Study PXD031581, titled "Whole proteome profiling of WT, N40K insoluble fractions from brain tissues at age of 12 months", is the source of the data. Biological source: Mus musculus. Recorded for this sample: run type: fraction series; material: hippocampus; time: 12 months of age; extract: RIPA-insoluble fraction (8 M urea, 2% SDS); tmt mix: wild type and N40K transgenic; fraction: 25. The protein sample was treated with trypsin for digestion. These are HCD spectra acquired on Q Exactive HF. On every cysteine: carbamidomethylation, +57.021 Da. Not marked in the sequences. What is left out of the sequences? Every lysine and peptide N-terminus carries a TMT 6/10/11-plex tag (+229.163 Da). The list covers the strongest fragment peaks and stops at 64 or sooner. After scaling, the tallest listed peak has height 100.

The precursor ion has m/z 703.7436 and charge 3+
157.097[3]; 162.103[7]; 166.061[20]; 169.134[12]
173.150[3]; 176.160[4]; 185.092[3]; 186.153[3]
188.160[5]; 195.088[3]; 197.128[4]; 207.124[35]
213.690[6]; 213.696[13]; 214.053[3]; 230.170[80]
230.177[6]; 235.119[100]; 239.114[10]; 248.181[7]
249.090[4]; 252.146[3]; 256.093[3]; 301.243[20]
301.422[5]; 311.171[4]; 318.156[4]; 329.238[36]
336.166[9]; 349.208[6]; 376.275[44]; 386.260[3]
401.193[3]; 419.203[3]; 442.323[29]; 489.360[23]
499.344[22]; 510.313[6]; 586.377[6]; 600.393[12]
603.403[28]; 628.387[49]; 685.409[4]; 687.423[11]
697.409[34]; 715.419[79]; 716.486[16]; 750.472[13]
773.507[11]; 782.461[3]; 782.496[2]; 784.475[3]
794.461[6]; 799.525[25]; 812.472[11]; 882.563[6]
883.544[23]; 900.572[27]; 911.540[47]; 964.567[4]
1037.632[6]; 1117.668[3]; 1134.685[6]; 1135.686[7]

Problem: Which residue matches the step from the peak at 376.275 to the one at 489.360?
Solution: With a residue mass of 113.084, leucine or isoleucine (L/I) matches the gap of 113.085.

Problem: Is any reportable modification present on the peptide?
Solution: Yes, the peptide bears oxidation on M11.

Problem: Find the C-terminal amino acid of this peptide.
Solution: Lysine (K).

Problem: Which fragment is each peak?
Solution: [(157.10, "int. SP-CO"), (169.13, "int. PV-CO"), (185.09, "int. SP"), (197.13, "int. PV"), (207.12, "int. PH-CO"), (230.17, "cleaved tag"), (235.12, "int. PH"), (239.11, "int. HT"), (249.09, "int. TM(ox)"), (301.24, "a1"), (318.16, "int. PHT-H2O"), (329.24, "b1"), (336.17, "int. PHT"), (376.28, "y1"), (442.32, "b2"), (489.36, "y2"), (499.34, "b3"), (586.38, "y3-NH3"), (600.39, "a4"), (603.40, "y3"), (628.39, "b4"), (687.42, "a5"), (697.41, "b5-H2O"), (715.42, "b5"), (716.49, "y4"), (784.48, "a6"), (794.46, "b6-H2O"), (799.53, "y5-CH4SO"), (812.47, "b6"), (883.54, "a7"), (900.57, "y6-CH4SO"), (911.54, "b7"), (964.57, "y6"), (1037.63, "y7-CH4SO"), (1134.69, "y8-CH4SO"), (1135.69, "y8-CH4SO+i")]

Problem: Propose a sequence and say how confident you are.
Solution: VLGESPVPHTM(ox)LNLK (99%)

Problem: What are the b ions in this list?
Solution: b1, b2, b3, b4, b5, b6 and b7.

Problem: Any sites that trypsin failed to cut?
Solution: No missed sites.